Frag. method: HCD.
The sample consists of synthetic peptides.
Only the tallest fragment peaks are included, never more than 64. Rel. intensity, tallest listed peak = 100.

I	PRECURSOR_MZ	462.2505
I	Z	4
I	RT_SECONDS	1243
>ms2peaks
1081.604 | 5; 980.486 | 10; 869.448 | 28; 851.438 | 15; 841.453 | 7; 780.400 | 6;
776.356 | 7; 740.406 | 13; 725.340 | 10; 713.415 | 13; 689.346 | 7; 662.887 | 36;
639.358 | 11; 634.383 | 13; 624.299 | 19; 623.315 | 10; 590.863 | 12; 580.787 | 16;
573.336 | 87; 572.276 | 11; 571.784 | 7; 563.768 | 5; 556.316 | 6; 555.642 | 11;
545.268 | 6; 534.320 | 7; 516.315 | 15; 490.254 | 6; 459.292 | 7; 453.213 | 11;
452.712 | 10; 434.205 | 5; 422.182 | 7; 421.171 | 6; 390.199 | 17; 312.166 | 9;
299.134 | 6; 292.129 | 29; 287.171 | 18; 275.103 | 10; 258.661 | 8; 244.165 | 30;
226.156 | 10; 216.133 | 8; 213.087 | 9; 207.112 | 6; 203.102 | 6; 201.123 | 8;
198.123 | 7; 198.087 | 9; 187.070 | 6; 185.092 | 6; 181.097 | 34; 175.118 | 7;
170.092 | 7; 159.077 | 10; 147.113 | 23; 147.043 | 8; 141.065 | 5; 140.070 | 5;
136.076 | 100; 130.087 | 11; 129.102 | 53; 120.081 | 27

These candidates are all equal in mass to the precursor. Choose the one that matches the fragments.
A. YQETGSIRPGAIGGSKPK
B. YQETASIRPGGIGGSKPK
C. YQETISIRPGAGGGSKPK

Option: A; peptide: YQETGSIRPGAIGGSKPK. In terms of matched b and y ions, the counts are 16 for A, 12 for B and 11 for C.

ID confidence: confident, 99%
Annotation:
y1-H2O: 129.102
y1-NH3: 130.087
Imm-Y: 136.076
internal TG-H2O: 141.065
y1: 147.113
internal TG: 159.077
internal SK-H2O: 198.123
internal SI: 201.123
internal SK: 216.133
y2-H2O: 226.156
y2: 244.165
y5^2+: 258.661
b2-NH3: 275.103
y6^2+: 287.171
b2: 292.129
b3: 421.171
y4: 459.292
y5: 516.315
y11^2+: 534.320
b10^2+: 545.268
b11-H2O^2+: 571.784
b11-NH3^2+: 572.276
y6: 573.336
b11^2+: 580.787
y12^2+: 590.863
y13^2+: 634.383
y14^2+: 662.887
y15^2+: 713.415